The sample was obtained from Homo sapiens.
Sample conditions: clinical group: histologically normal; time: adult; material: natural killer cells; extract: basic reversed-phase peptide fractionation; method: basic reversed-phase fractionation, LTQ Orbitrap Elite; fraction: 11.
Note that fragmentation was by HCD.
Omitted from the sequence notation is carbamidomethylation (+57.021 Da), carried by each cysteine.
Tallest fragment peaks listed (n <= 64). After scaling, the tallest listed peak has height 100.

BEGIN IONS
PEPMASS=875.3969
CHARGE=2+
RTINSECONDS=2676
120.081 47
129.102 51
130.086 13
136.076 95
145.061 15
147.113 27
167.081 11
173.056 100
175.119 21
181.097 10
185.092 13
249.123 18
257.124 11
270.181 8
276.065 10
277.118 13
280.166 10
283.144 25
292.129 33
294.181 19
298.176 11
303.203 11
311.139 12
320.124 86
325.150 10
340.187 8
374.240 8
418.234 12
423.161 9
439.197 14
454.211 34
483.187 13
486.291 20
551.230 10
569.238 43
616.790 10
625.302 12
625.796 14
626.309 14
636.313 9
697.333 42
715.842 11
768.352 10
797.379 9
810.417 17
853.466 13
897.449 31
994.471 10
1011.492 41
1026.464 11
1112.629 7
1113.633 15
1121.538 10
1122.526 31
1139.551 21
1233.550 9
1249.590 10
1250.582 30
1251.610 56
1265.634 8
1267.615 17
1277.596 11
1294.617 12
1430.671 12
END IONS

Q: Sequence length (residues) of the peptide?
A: A total of 13 residues.

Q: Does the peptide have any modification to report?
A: Yes, this peptide has carbamylation on the N-terminus.

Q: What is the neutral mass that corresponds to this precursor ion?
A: 1748.779 Da, which is the difference m/z − 1.00728 multiplied by 2.

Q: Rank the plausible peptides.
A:
1. [Carbamyl]-EFYQQNSLKDCFK, 99%

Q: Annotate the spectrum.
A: y1 = 147.113; y2 = 294.181; y3 = 454.211; y4 = 569.238; y5 = 697.333; y6 = 810.417; y7 = 897.449; y8 = 1011.492; y9 = 1139.551; y10 = 1267.615; y11 = 1430.671; y11++ = 715.842; b1 = 173.056; b2 = 320.124; b3 = 483.187; y1-H2O = 129.102; y1-NH3 = 130.086; y4-H2O = 551.230; y8-NH3 = 994.471; y9-H2O = 1121.538; y9-NH3 = 1122.526; y10-H2O = 1249.590; y10-NH3 = 1250.582; y10-H2O++ = 625.302; y10-NH3++ = 625.796; a1 = 145.061; a2 = 292.129; int(QQ) = 257.124; int(DC) = 276.065; int(FY-CO) = 283.144; int(FY) = 311.139; int(FYQ) = 439.197; imm. F = 120.081; imm. Y = 136.076

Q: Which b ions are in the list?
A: b1, b2 and b3.

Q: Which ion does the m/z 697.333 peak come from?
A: That peak, m/z 697.333, is y5: the last 5 residues (KDCFK), charge 1+.

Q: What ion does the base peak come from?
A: The ion at m/z 173.056 is b1, corresponding to the first residue (E), charge 1+.